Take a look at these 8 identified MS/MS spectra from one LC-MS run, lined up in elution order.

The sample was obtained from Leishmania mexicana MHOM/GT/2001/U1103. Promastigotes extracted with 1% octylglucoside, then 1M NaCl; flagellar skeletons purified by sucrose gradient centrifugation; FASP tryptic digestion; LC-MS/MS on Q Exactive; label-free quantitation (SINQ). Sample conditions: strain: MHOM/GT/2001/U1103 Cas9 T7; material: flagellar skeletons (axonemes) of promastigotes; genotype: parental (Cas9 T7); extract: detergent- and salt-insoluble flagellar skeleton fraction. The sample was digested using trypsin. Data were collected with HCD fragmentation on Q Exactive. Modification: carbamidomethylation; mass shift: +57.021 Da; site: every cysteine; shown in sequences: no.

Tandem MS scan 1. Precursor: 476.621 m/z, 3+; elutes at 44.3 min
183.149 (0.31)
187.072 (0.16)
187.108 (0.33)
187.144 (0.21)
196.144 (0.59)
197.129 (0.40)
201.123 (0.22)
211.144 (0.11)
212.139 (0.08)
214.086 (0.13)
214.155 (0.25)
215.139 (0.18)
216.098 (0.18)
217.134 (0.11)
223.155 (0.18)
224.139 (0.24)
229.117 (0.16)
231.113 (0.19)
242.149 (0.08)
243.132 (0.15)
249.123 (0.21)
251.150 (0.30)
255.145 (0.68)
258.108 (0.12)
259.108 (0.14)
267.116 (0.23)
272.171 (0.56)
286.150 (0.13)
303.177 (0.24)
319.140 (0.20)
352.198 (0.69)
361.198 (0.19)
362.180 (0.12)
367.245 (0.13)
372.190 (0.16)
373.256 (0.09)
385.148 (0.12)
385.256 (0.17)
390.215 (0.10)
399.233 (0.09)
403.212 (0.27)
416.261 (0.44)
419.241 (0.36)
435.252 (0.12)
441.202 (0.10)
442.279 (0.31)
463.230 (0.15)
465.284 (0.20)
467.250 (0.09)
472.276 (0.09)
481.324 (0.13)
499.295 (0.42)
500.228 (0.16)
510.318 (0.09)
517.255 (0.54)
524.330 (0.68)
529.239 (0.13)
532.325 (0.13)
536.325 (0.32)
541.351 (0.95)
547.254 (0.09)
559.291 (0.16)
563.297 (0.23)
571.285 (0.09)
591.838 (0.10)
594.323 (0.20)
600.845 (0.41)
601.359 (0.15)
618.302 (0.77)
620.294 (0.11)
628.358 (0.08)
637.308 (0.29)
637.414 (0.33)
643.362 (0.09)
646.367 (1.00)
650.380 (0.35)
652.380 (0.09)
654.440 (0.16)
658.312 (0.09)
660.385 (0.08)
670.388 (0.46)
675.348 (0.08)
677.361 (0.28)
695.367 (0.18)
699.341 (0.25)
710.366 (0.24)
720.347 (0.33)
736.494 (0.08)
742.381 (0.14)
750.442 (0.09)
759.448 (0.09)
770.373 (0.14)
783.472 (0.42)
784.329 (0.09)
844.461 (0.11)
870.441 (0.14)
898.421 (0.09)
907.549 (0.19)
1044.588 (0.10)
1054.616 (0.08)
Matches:
  KVEFGNVLPLRR: confident, 99%
Molecular formula: C65H110N20O16 | Share of listed intensity explained: 17% | Organism: Leishmania mexicana | Neutral mass: 1426.841 Da | Order taken from the database: F4-N6, P9-R12
Interpreted peaks: 541.351 is y4, 654.440 is y5, 536.325 is y9^2, 600.845 is y10^2, 650.380 is y11^2, 675.348 is b6, 524.330 is y4-NH3, 637.414 is y5-NH3, 907.549 is y8-NH3, 1054.616 is y9-NH3, 591.838 is y10-H2O^2, 211.144 is b2-NH3, 435.252 is b8-H2O^2

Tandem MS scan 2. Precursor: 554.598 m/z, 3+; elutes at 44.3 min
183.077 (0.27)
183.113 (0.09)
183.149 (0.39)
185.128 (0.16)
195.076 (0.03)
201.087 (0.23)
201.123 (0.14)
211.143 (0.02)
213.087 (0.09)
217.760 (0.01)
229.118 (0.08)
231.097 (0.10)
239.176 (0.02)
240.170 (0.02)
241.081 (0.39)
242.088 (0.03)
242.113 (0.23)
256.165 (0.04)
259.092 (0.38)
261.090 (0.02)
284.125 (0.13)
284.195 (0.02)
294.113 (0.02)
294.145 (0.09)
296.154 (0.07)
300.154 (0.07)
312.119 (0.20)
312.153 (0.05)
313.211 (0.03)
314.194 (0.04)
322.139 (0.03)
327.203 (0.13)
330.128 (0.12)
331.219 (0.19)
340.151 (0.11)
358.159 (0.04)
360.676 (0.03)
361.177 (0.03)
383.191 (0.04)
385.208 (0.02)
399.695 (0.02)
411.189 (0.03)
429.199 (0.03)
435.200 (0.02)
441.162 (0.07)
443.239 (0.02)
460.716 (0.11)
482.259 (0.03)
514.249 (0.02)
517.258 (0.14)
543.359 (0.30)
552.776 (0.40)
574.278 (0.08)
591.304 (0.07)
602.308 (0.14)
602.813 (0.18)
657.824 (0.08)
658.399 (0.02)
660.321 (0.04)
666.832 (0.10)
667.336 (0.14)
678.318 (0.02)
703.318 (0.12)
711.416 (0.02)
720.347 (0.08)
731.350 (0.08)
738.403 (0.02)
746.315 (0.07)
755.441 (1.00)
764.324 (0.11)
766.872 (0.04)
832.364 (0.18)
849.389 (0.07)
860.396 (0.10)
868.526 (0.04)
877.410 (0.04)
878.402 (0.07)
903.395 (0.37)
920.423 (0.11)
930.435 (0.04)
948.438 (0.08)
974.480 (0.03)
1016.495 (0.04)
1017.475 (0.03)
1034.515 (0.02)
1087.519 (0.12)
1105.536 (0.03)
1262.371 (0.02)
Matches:
  EAEEVALAEEMERR: confident, 99%
Molecular formula: C67H112N20O27S | Share of listed intensity explained: 46% | Organism: Leishmania mexicana | Neutral mass: 1660.772 Da | Order taken from the database: M11-E12
Interpreted peaks: 331.219 is y2, 591.304 is y4, 296.154 is y4^2, 720.347 is y5, 360.676 is y5^2, 849.389 is y6, 920.423 is y7, 460.716 is y7^2, 517.258 is y8^2, 552.776 is y9^2, 602.308 is y10^2, 666.832 is y11^2, 731.350 is y12^2, 766.872 is y13^2, 201.087 is b2, 330.128 is b3, 313.211 is y2-H2O, 314.194 is y2-NH3, 443.239 is y3-NH3, 574.278 is y4-NH3, 703.318 is y5-NH3, 832.364 is y6-NH3, 903.395 is y7-NH3, 1087.519 is y9-NH3, 657.824 is y11-H2O^2, 183.077 is b2-H2O, 312.119 is b3-H2O, 441.162 is b4-H2O, 256.165 is ALA internal, 284.195 is VAL internal, 300.154 is EVA internal, 340.151 is EEV-H2O internal, 358.159 is EEV internal, 385.208 is ALAE internal, 429.199 is AEEV internal, 602.813 is y10^2 13C, 667.336 is y11^2 13C
Probable second peptide in the scan: SGPIPDAVVVR [z=2] - 242.113 is b3, 543.359 is y5, 755.441 is y7, 868.526 is y8

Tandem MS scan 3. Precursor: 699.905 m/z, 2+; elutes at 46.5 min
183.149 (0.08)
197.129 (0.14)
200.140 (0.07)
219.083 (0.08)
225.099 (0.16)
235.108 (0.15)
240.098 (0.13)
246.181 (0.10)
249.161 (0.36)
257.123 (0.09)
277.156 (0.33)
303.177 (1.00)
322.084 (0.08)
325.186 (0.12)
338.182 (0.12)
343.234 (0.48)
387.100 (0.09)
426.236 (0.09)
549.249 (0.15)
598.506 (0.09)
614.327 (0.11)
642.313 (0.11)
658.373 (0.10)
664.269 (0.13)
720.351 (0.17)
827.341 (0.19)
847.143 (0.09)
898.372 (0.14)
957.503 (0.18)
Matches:
  LYLSHITEVPVK: fairly confident, 90%
Molecular formula: C66H107N15O18 | Share of listed intensity explained: 33% | Organism: Leishmania mexicana | Neutral mass: 1397.795 Da | Order taken from the database: L1-Y2, L3-H5, I6-E8, V11-K12
Interpreted peaks: 246.181 is y2, 343.234 is y3, 277.156 is b2, 614.327 is b5, 957.503 is b8, 249.161 is a2, 338.182 is LSH internal

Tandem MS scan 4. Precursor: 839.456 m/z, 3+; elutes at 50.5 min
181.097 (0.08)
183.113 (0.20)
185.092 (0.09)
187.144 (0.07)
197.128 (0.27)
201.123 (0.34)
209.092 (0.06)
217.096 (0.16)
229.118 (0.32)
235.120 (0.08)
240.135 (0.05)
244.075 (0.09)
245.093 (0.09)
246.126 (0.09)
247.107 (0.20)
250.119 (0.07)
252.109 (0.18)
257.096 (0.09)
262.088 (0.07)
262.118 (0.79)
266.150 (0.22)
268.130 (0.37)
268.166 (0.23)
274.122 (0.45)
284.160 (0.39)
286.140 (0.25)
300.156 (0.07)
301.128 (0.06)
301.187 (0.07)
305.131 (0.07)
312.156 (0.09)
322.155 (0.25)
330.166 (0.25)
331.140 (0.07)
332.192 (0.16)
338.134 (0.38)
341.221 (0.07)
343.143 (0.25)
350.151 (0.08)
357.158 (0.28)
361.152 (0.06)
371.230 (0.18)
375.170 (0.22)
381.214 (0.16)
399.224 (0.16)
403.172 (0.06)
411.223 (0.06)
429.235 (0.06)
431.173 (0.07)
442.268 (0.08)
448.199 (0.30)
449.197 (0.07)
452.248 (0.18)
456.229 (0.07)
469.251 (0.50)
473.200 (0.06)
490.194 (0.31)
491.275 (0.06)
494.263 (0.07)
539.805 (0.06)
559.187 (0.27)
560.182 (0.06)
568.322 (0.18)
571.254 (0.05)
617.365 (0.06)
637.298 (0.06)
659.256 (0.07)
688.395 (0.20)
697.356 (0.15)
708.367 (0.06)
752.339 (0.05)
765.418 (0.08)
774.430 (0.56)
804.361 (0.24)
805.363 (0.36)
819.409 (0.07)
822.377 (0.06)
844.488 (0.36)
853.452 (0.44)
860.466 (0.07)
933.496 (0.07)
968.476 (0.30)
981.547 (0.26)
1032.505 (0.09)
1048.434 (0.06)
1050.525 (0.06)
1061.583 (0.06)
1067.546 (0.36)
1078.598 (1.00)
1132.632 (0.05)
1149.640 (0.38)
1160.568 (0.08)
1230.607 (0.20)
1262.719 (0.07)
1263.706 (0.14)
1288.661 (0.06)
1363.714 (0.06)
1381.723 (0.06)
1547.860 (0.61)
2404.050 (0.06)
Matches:
  ICTVEVAPVPSTIAPHGVATQQLK: fairly confident, 90%
Molecular formula: C111H186N30O34S | Share of listed intensity explained: 45% | Organism: Leishmania mexicana | Neutral mass: 2515.346 Da | Order taken from the database: I1-C2, V4-V9, P10-T12, G17-V18, T20-K24
Interpreted peaks: 617.365 is y5, 688.395 is y6, 844.488 is y8, 981.547 is y9, 491.275 is y9^2, 1078.598 is y10, 539.805 is y10^2, 1149.640 is y11, 1262.719 is y12, 1547.860 is y15, 774.430 is y15^2, 274.122 is b2, 375.170 is b3, 371.230 is y3-NH3, 1061.583 is y10-NH3, 765.418 is y15-H2O^2, 357.158 is b3-H2O, 456.229 is b4-H2O, 246.126 is a2, 266.150 is VPS-H2O internal, 268.130 is PST-H2O internal, 268.166 is VAP internal, 284.160 is VPS internal, 286.140 is PST internal, 300.156 is EVA internal, 312.156 is TVE-H2O internal, 330.166 is TVE internal, 343.143 is CTV-H2O internal, 361.152 is CTV internal, 381.214 is PVPS internal, 399.224 is VEVA internal, 429.235 is TVEV internal, 490.194 is CTVE internal

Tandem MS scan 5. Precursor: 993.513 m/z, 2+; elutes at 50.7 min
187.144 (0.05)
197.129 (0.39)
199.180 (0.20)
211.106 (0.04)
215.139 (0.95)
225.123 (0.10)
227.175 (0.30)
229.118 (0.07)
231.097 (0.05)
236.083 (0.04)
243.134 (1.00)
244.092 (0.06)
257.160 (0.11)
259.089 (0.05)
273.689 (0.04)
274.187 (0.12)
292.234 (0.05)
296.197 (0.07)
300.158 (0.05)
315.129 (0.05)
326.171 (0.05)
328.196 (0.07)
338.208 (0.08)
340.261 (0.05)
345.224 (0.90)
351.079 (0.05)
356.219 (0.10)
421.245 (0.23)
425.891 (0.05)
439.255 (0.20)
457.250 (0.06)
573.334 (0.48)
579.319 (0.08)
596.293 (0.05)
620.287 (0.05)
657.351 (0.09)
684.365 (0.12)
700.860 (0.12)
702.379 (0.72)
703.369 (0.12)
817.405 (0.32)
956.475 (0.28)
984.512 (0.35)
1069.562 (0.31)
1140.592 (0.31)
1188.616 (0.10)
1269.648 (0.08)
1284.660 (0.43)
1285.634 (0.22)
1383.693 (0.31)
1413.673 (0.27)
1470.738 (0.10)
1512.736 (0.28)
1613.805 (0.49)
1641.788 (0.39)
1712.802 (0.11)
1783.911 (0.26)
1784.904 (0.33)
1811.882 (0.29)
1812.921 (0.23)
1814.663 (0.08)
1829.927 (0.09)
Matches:
  ELLTENEALRDEVEAVR: confident, 99%
Molecular formula: C83H140N24O32 | Share of listed intensity explained: 82% | Organism: Leishmania mexicana | Neutral mass: 1985.011 Da | Order taken from the database: E1-L2, T4-E5, N6-E7, A8-R10
Interpreted peaks: 274.187 is y2, 345.224 is y3, 573.334 is y5, 702.379 is y6, 817.405 is y7, 579.319 is y10^2, 700.860 is y12^2, 243.134 is b2, 356.219 is b3, 1284.660 is b11, 1413.673 is b12, 1512.736 is b13, 1641.788 is b14, 1712.802 is b15, 1811.882 is b16, 257.160 is y2-NH3, 328.196 is y3-NH3, 684.365 is y6-H2O, 956.475 is y8-NH3, 1069.562 is y9-NH3, 1140.592 is y10-NH3, 1269.648 is y11-NH3, 1383.693 is y12-NH3, 1613.805 is y14-NH3, 225.123 is b2-H2O, 338.208 is b3-H2O, 439.255 is b4-H2O, 215.139 is a2, 1783.911 is a16, 984.512 is parent-H2O^2, 199.180 is LL-CO internal, 211.106 is EV-H2O internal, 227.175 is LL internal, 229.118 is EV internal, 231.097 is TE internal, 244.092 is EN internal, 315.129 is NEA internal, 1784.904 is a16 13C

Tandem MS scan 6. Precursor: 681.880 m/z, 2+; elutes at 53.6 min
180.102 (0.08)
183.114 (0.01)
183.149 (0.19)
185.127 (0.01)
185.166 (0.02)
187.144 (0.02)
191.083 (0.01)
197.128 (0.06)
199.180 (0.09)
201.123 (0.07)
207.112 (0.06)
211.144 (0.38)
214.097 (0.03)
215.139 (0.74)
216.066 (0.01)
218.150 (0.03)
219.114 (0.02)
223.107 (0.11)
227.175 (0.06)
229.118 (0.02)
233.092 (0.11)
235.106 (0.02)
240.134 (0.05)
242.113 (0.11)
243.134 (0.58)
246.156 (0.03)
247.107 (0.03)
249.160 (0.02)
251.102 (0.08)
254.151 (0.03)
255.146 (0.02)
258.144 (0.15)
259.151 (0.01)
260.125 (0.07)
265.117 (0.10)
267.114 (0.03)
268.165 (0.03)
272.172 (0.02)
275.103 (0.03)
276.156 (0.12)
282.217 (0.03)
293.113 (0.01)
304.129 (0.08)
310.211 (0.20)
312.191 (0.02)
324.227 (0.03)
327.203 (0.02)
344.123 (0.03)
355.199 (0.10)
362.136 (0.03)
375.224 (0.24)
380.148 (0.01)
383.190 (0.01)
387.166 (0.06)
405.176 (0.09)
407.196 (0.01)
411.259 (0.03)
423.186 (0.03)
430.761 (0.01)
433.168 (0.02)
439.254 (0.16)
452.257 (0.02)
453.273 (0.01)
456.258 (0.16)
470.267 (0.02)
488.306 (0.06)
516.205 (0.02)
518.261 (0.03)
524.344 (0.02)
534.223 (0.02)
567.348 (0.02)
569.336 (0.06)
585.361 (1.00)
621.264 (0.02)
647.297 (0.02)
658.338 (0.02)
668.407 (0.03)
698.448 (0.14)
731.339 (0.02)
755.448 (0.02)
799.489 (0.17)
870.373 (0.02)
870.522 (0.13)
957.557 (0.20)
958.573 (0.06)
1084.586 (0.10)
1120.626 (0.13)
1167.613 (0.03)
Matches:
  IEYSATLPLVEK: confident, 99%
Molecular formula: C63H103N13O20 | Share of listed intensity explained: 74% | Organism: Leishmania mexicana | Neutral mass: 1361.745 Da | Order taken from the database: I1-E2, E11-K12
Interpreted peaks: 276.156 is y2, 375.224 is y3, 488.306 is y4, 585.361 is y5, 698.448 is y6, 799.489 is y7, 870.522 is y8, 957.557 is y9, 1120.626 is y10, 243.134 is b2, 258.144 is y2-H2O, 567.348 is y5-H2O, 647.297 is b6-H2O, 215.139 is a2, 183.149 is LP-CO internal, 201.123 is VE-CO internal, 211.144 is LP internal, 223.107 is YS-CO internal, 229.118 is VE internal, 233.092 is YS-H2O internal, 242.113 is SAT-H2O internal, 251.102 is YS internal, 260.125 is SAT internal, 265.117 is EY-CO internal, 275.103 is EY-H2O internal, 293.113 is EY internal, 310.211 is PLV internal, 312.191 is TLP internal, 324.227 is LPL internal, 362.136 is EYS-H2O internal, 380.148 is EYS internal, 423.186 is YSAT internal, 439.254 is PLVE internal

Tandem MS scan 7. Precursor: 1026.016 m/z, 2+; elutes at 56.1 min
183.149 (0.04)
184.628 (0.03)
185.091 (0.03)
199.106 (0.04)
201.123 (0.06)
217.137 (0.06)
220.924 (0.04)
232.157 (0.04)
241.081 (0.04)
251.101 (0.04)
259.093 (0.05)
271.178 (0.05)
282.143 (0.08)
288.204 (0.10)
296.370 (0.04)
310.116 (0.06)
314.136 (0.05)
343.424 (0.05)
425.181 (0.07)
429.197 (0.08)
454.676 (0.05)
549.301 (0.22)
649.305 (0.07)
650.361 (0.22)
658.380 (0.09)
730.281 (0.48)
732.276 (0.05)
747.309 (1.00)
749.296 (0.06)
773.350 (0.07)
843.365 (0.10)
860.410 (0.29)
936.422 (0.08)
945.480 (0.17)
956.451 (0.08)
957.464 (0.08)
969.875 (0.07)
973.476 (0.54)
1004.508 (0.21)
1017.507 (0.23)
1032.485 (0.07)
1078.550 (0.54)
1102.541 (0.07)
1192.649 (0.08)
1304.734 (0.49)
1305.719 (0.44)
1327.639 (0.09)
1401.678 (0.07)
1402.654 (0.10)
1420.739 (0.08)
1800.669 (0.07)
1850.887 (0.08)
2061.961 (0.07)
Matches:
  RSECVDLIPTTEFNTIR: fairly confident, 90%
Molecular formula: C87H143N25O30S | Share of listed intensity explained: 59% | Organism: Leishmania mexicana | Neutral mass: 2050.017 Da | Order taken from the database: R1-D6, P9-E12, F13-T15, I16-R17
Interpreted peaks: 288.204 is y2, 650.361 is y5, 1078.550 is y9, 1304.734 is y11, 747.309 is b6, 860.410 is b7, 973.476 is b8, 1401.678 is b12, 271.178 is y2-NH3, 730.281 is b6-NH3, 843.365 is b7-NH3, 956.451 is b8-NH3, 945.480 is a8, 1017.507 is parent-NH3^2, 429.197 is PTTE internal

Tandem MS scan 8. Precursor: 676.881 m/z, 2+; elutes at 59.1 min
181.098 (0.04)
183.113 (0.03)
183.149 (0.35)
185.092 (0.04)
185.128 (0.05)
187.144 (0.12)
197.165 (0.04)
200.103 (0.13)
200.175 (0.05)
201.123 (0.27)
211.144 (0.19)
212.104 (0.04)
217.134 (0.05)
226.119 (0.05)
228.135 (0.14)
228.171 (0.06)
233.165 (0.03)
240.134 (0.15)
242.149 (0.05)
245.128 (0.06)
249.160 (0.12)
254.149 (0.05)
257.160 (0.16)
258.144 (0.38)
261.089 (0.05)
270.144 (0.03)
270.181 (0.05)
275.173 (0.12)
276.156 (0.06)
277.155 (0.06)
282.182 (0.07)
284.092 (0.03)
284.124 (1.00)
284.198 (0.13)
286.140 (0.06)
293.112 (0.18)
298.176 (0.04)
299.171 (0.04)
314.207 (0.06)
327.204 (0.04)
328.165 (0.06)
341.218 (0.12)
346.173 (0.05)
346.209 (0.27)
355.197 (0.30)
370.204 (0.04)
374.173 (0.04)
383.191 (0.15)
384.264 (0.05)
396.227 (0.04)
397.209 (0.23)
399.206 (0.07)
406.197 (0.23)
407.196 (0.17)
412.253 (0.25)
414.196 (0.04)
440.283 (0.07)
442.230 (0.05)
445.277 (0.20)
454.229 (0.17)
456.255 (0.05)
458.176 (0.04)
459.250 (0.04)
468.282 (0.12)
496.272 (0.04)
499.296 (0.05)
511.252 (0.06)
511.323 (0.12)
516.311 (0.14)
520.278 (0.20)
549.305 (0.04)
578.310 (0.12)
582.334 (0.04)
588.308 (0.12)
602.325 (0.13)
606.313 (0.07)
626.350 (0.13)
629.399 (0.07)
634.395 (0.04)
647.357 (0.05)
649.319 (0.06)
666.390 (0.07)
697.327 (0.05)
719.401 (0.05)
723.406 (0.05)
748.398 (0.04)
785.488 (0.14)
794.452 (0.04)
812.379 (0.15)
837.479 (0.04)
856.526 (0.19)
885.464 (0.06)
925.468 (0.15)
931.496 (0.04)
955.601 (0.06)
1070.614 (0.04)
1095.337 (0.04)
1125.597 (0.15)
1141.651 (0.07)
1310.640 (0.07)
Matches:
  KVSILYELMEK: confident, 99%
Molecular formula: C62H105N13O18S | Share of listed intensity explained: 17% | Organism: Leishmania mexicana | Neutral mass: 1351.747 Da | Order taken from the database: K1-V2, S3-I4, E10-K11
Interpreted peaks: 276.156 is y2, 407.196 is y3, 520.278 is y4, 649.319 is y5, 812.379 is y6, 925.468 is y7, 1125.597 is y9, 228.171 is b2, 258.144 is y2-H2O, 454.229 is y7-H2O^2, 211.144 is b2-NH3, 298.176 is b3-NH3, 200.175 is a2
Probable second peptide in the scan: LPADVAGVLAVAQK [z=2] - 275.173 is y2, 282.182 is b3, 346.209 is y3, 397.209 is b4, 445.277 is y4, 496.272 is b5, 516.311 is y5, 629.399 is y6, 723.406 is b8, 785.488 is y8, 856.526 is y9, 1070.614 is y11, 1141.651 is y12